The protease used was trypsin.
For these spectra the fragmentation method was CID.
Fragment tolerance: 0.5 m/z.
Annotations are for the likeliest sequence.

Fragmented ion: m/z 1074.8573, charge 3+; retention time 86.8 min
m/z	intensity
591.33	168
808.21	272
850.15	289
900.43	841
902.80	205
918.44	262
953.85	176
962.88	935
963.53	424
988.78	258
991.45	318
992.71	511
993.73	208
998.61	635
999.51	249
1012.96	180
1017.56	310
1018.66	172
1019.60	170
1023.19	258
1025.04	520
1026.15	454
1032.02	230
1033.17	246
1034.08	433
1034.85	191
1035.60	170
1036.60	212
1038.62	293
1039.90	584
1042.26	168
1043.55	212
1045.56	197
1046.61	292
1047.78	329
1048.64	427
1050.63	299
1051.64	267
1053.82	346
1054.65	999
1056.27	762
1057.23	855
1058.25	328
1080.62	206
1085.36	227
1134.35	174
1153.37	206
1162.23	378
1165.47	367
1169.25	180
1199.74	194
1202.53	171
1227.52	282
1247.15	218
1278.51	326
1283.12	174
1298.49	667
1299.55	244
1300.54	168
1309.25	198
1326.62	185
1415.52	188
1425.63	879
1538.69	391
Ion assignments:
- y_5, 591.33
- y_8, 900.43
- y_10, 1056.27
- y_15(2+), 850.15
- y_17(2+), 962.88
- y_18(2+), 998.61
- y_19(2+), 1034.08
- y_21(2+), 1134.35
- y_24(2+), 1283.12
- b_11, 1085.36
- b_13, 1227.52
- b_14, 1298.49
- b_20(2+), 991.45
- b_23(2+), 1162.23
- y_25-H2O(2+), 1309.25
- b_14+i, 1299.55
Call: AATSEQAPEAEAAAPEPVFIWGVPLVGDDER (confidence 0.90)
Modified residues: none | Molecular formula: C143H216N36O49 | Theoretical neutral mass: 3221.5517 Da | Precursor error: -0.5 ppm | Explained intensity: 31% | Bond coverage: 11 of 30 | Observed mass: 3221.550 Da | Specificity: one end was not made by the enzyme | Residues the ladder does not order: A1-A7, P8-A10, P15-E16, P17-I20, G22-V23, P24-V26, G27-R31